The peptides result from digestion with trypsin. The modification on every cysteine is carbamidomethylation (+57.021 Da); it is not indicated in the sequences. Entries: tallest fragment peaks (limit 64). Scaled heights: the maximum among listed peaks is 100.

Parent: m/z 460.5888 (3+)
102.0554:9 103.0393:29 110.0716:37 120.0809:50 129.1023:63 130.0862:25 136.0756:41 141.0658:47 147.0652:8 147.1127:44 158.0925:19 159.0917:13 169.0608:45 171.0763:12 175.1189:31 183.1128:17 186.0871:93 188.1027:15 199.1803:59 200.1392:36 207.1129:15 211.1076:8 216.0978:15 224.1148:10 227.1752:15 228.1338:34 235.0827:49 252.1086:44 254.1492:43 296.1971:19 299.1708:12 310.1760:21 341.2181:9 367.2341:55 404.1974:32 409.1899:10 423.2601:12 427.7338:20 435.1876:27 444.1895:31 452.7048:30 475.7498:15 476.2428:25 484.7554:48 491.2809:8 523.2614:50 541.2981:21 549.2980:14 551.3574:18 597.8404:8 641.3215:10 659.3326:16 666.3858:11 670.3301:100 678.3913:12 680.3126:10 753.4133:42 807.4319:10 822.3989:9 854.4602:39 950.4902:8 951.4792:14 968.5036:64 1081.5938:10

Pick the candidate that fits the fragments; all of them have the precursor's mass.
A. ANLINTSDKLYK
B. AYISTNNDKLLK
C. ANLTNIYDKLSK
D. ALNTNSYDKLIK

A.

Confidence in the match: 99%
Identified fragments:
147.1127 → y1
310.1760 → y2
423.2601 → y3
551.3574 → y4
666.3858 → y5
753.4133 → y6
854.4602 → y7
427.7338 → y7^2
968.5036 → y8
484.7554 → y8^2
1081.5938 → y9
541.2981 → y9^2
597.8404 → y10^2
186.0871 → b2
299.1708 → b3
129.1023 → y1-H2O
130.0862 → y1-NH3
950.4902 → y8-H2O
951.4792 → y8-NH3
475.7498 → y8-H2O^2
476.2428 → y8-NH3^2
169.0608 → b2-NH3
158.0925 → a2
341.2181 → internal NLI
136.0756 → Imm-Y